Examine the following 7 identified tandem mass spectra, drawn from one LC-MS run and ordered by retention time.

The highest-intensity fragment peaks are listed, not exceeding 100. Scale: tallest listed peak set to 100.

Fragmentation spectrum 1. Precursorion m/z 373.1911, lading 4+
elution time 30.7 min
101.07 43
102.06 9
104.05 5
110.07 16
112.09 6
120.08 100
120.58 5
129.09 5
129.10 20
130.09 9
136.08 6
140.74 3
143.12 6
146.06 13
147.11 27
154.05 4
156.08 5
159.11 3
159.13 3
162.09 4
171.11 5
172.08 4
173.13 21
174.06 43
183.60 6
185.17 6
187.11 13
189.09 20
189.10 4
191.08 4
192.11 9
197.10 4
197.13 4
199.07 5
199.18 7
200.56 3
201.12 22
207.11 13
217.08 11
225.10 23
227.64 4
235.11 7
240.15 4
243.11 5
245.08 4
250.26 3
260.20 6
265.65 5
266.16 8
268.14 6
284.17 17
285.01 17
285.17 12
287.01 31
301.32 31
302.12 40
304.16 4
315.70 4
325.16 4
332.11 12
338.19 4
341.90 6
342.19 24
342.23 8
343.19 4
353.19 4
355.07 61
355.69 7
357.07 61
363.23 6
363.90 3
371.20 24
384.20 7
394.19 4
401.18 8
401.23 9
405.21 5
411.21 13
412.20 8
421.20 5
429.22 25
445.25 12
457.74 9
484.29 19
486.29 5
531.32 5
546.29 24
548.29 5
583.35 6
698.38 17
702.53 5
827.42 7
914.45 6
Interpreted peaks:
m/z 147.11: y1
m/z 284.17: y2
m/z 371.20: y3
m/z 484.29: y4
m/z 583.35: y5
m/z 698.38: y6
m/z 827.42: y7
m/z 914.45: y8
m/z 457.74: y8++
m/z 285.17: b2
m/z 342.19: b3
m/z 429.22: b4
m/z 129.10: y1-H2O
m/z 130.09: y1-NH3
m/z 266.16: y2-H2O
m/z 353.19: y3-H2O
m/z 405.21: y7-H2O++
m/z 268.14: b2-NH3
m/z 325.16: b3-NH3
m/z 411.21: b4-H2O
m/z 412.20: b4-NH3
m/z 401.23: a4
m/z 332.11: int(SED)
m/z 101.07: immonium Q
m/z 102.06: immonium E
m/z 110.07: immonium H
m/z 112.09: immonium R-NH3
m/z 120.08: immonium F
Top candidate: RQGSFSEDVISHK
Estimated confidence: 99%
Modified residues: none
Monoisotopic mass: 1488.7321 Da
Mass error: +2.1 ppm
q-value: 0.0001
Order not fixed by the main ion series: R1-Q2

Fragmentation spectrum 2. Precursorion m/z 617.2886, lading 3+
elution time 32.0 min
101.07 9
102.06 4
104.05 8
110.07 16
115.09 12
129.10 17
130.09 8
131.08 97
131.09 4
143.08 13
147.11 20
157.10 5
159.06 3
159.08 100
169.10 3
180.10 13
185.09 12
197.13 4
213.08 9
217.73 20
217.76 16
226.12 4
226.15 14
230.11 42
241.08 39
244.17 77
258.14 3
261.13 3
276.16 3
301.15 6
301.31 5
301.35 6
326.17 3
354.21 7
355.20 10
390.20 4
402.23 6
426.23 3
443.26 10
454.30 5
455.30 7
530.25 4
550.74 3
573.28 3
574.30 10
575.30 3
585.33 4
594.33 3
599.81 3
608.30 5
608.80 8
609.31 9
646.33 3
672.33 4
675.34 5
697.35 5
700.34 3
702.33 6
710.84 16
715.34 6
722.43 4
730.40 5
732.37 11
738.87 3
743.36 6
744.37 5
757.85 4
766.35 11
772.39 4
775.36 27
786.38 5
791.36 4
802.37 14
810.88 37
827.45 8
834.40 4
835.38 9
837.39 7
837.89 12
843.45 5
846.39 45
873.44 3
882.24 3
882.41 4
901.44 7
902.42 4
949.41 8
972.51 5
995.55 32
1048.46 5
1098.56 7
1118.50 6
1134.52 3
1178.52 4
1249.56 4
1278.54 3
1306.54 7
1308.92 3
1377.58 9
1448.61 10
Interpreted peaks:
m/z 147.11: y1
m/z 244.17: y2
m/z 443.26: y4
m/z 574.30: y5
m/z 675.34: y6
m/z 732.37: y7
m/z 835.38: y8
m/z 949.41: y9
m/z 710.84: y13++
m/z 775.36: y14++
m/z 810.88: y15++
m/z 846.39: y16++
m/z 159.08: b2
m/z 230.11: b3
m/z 301.15: b4
m/z 715.34: b7
m/z 802.37: b8
m/z 901.44: b9
m/z 1118.50: b11
m/z 129.10: y1-H2O
m/z 130.09: y1-NH3
m/z 226.15: y2-H2O
m/z 354.21: y3-H2O
m/z 355.20: y3-NH3
m/z 426.23: y4-NH3
m/z 702.33: y13-NH3++
m/z 766.35: y14-H2O++
m/z 837.39: y16-H2O++
m/z 837.89: y16-NH3++
m/z 550.74: b11-H2O++
m/z 131.08: a2
m/z 873.44: a9
m/z 115.09: int(AA-CO)
m/z 143.08: int(AA)
m/z 226.12: int(QP)
m/z 101.07: immonium Q
m/z 102.06: immonium E
m/z 104.05: immonium M
Top candidate: SAAAEERSVNCGTMAQPK
Estimated confidence: 99%
Modified residues: none
Monoisotopic mass: 1848.8458 Da
Mass error: -1.0 ppm
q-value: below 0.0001
Order not fixed by the main ion series: S1-A2, E6-R7, A15-Q16

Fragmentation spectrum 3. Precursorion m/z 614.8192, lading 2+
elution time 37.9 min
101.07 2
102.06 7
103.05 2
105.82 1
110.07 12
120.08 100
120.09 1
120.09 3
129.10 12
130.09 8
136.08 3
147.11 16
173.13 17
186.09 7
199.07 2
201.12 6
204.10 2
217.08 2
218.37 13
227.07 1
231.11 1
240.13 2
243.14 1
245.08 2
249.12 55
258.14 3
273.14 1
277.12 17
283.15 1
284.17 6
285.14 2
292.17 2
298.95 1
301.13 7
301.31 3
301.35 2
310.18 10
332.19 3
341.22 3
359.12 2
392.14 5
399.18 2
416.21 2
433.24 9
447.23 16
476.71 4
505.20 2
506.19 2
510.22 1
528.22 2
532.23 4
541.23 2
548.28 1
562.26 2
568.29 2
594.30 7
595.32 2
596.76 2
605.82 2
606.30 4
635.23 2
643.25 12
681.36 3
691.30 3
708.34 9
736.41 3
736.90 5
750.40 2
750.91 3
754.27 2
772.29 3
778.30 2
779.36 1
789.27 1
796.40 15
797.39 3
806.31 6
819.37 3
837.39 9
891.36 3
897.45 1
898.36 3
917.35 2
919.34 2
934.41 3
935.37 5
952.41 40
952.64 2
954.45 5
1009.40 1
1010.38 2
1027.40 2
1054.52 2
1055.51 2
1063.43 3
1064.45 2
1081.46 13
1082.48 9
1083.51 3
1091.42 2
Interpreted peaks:
m/z 147.11: y1
m/z 332.19: y3
m/z 433.24: y4
m/z 548.28: y5
m/z 568.29: b4
m/z 681.36: b5
m/z 796.40: b6
m/z 897.45: b7
m/z 954.45: b8
m/z 129.10: y1-H2O
m/z 130.09: y1-NH3
m/z 258.14: y2-NH3
m/z 416.21: y4-NH3
m/z 1054.52: y9-H2O
m/z 1055.51: y9-NH3
m/z 779.36: b6-NH3
m/z 605.82: precursor-H2O++
m/z 606.30: precursor-NH3++
m/z 101.07: immonium Q
m/z 120.08: immonium F
m/z 136.08: immonium Y
Top candidate: RFYTIDTGQK
Estimated confidence: 99%
Modified residues: none
Monoisotopic mass: 1227.6248 Da
Mass error: -0.8 ppm
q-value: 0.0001
Order not fixed by the main ion series: R1-T4
Probably co-isolated: FEDENFHYK (2+), giving b2 277.12, y2 310.18, b3 392.14, y3 447.23, y4 594.30, b5 635.23, y5 708.34, y6 837.39, y7 952.41, y8 1081.46

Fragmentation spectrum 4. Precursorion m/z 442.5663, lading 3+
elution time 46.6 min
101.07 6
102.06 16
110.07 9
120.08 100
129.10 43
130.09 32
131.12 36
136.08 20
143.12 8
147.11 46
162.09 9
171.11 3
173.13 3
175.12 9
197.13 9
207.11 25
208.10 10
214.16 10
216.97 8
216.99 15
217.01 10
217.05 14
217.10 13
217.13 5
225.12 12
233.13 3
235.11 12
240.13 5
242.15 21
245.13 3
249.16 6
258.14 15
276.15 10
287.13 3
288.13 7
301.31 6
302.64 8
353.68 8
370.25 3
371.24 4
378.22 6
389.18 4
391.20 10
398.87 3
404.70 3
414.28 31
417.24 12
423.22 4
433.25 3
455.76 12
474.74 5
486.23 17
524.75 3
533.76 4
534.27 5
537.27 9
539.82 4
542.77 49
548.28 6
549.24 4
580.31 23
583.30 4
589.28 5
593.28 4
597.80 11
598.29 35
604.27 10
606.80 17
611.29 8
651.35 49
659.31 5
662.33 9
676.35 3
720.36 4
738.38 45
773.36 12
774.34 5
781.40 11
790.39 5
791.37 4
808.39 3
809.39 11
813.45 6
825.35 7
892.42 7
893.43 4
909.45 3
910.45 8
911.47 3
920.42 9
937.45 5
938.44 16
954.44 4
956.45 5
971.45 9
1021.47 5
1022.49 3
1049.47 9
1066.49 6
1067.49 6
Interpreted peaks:
m/z 147.11: y1
m/z 276.15: y2
m/z 423.22: y3
m/z 537.27: y4
m/z 808.39: y6
m/z 404.70: y6++
m/z 971.45: y7
m/z 486.23: y7++
m/z 542.77: y8++
m/z 606.80: y9++
m/z 242.15: b2
m/z 129.10: y1-H2O
m/z 130.09: y1-NH3
m/z 258.14: y2-H2O
m/z 790.39: y6-H2O
m/z 791.37: y6-NH3
m/z 954.44: y7-NH3
m/z 533.76: y8-H2O++
m/z 534.27: y8-NH3++
m/z 597.80: y9-H2O++
m/z 598.29: y9-NH3++
m/z 225.12: b2-NH3
m/z 214.16: a2
m/z 433.25: int(IYR)
m/z 548.28: int(IYRD)
m/z 549.24: int(YRDN)
m/z 101.07: immonium Q
m/z 102.06: immonium E
m/z 120.08: immonium F
m/z 136.08: immonium Y
Top candidate: LQIYRDNFEK
Estimated confidence: 99%
Modified residues: none
Monoisotopic mass: 1324.6776 Da
Mass error: -0.4 ppm
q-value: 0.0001
Order not fixed by the main ion series: R5-D6

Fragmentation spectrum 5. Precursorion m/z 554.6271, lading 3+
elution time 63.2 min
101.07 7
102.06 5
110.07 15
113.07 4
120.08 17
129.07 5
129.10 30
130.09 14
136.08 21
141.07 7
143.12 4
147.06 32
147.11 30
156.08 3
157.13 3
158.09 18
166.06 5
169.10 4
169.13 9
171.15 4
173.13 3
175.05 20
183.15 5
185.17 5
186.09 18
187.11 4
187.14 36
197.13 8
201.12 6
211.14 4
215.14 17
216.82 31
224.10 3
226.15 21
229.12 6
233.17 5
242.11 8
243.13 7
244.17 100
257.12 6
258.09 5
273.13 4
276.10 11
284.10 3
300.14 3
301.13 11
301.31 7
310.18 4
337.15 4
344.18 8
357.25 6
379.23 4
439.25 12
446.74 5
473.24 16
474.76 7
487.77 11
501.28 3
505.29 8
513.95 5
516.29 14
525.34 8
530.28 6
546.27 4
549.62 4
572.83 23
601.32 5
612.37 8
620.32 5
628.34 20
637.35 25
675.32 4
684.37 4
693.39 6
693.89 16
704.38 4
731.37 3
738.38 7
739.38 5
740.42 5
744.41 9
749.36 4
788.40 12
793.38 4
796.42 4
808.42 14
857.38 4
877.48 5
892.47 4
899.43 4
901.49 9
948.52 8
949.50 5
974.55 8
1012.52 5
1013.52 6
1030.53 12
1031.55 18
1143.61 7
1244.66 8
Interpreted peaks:
m/z 147.11: y1
m/z 244.17: y2
m/z 357.25: y3
m/z 525.34: y5
m/z 612.37: y6
m/z 740.42: y7
m/z 877.48: y8
m/z 439.25: y8++
m/z 974.55: y9
m/z 487.77: y9++
m/z 1031.55: y10
m/z 516.29: y10++
m/z 572.83: y11++
m/z 637.35: y12++
m/z 693.89: y13++
m/z 744.41: y14++
m/z 175.05: b2
m/z 276.10: b3
m/z 129.10: y1-H2O
m/z 130.09: y1-NH3
m/z 226.15: y2-H2O
m/z 628.34: y12-H2O++
m/z 258.09: b3-H2O
m/z 147.06: a2
m/z 169.10: int(PA)
m/z 183.15: int(LP-CO)
m/z 187.14: int(TL-CO)
m/z 197.13: int(TL-H2O)
m/z 211.14: int(LP)
m/z 215.14: int(TL)
m/z 243.13: int(LE)
m/z 344.18: int(TLE)
m/z 379.23: int(PALP)
m/z 101.07: immonium Q
m/z 102.06: immonium E
m/z 110.07: immonium H
Top candidate: ACTLELGPHQSPALPK
Estimated confidence: 99%
Modified residues: none
Monoisotopic mass: 1660.8607 Da
Mass error: -0.7 ppm
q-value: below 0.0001
Order not fixed by the main ion series: A1-C2, P12-A13

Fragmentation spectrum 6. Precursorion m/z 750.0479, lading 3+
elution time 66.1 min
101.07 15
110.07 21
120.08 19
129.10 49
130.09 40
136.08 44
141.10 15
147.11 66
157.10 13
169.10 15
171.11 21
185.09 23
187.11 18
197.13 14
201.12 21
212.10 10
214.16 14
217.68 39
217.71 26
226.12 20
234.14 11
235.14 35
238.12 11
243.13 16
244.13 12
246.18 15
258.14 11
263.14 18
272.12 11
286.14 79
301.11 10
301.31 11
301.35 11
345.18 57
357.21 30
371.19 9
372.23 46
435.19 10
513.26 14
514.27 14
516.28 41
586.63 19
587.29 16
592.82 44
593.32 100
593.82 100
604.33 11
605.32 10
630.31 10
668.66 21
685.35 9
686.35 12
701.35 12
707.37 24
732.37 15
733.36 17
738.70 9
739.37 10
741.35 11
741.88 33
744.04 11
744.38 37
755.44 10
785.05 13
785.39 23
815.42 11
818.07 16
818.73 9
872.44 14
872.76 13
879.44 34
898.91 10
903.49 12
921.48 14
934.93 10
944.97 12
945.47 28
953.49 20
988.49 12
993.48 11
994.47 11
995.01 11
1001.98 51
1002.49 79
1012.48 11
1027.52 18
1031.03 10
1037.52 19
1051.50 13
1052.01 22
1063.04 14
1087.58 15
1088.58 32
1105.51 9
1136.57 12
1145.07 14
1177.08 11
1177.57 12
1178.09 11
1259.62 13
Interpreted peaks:
m/z 147.11: y1
m/z 246.18: y2
m/z 1259.62: b9
m/z 630.31: b9++
m/z 879.44: b13++
m/z 944.97: b14++
m/z 1001.98: b15++
m/z 1051.50: b16++
m/z 129.10: y1-H2O
m/z 130.09: y1-NH3
m/z 685.35: b10-H2O++
m/z 741.88: b11-H2O++
m/z 993.48: b15-NH3++
m/z 744.04: precursor-H2O+++
m/z 744.38: precursor-NH3+++
m/z 371.19: int(LQE)
m/z 101.07: immonium Q
m/z 110.07: immonium H
m/z 120.08: immonium F
m/z 136.08: immonium Y
m/z 1002.49: b15++ 13C
m/z 1052.01: b16++ 13C
Top candidate: EERLRQYFHQLQEMNVK
Estimated confidence: 90%
Modified residues: none
Monoisotopic mass: 2247.1219 Da
Mass error: +0.0 ppm
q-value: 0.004
Order not fixed by the main ion series: E1-H9, Q10-E13

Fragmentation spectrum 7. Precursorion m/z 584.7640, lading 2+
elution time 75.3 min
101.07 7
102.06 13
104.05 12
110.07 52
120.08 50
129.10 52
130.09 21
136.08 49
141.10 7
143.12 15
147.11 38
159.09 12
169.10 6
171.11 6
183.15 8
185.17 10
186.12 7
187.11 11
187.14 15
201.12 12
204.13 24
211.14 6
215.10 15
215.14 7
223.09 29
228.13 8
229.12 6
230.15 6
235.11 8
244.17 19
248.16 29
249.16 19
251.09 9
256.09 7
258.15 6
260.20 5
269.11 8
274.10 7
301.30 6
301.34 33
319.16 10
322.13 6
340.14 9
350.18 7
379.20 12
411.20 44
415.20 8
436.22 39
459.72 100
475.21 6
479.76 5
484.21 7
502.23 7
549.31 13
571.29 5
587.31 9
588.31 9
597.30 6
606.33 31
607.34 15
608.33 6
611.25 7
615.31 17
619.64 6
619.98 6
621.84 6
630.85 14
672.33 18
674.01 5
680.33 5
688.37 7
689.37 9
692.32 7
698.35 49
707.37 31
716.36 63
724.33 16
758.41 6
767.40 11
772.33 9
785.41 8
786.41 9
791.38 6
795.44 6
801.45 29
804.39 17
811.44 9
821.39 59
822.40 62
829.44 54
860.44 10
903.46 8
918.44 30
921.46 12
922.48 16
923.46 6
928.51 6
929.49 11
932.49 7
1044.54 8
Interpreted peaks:
m/z 147.11: y1
m/z 611.25: y5
m/z 724.33: y6
m/z 821.39: y7
m/z 411.20: y7++
m/z 918.44: y8
m/z 459.72: y8++
m/z 251.09: b2
m/z 129.10: y1-H2O
m/z 130.09: y1-NH3
m/z 258.15: y2-H2O
m/z 502.23: y9-H2O++
m/z 223.09: a2
m/z 415.20: int(PLCT)
m/z 102.06: immonium E
m/z 104.05: immonium M
m/z 120.08: immonium F
Top candidate: FCPPLCTMEK
Estimated confidence: 99%
Modified residues: none
Monoisotopic mass: 1167.5127 Da
Mass error: +0.7 ppm
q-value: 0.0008
Order not fixed by the main ion series: F1-C2, C6-E9
Probably co-isolated: QDRTLTIVDTGIGMTK (3+), giving y2 248.16, y3 379.20, y4 436.22, y5 549.31, y6 606.33, y7 707.37, y8 822.40

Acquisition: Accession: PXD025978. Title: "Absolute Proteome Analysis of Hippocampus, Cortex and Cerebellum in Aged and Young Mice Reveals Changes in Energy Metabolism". The material is from Mus musculus. Brain regions lysed in SDS; MED FASP digestion with LysC then trypsin without cysteine alkylation; LC-MS/MS on Q Exactive HF; MaxQuant analysis with total protein approach quantification. Experimental condition: strain: C57BL/10J; extract: SDS lysate, MED FASP LysC and trypsin digest. Proteins were digested with trypsin. Acquisition details: instrument Q Exactive HF, fragmentation HCD.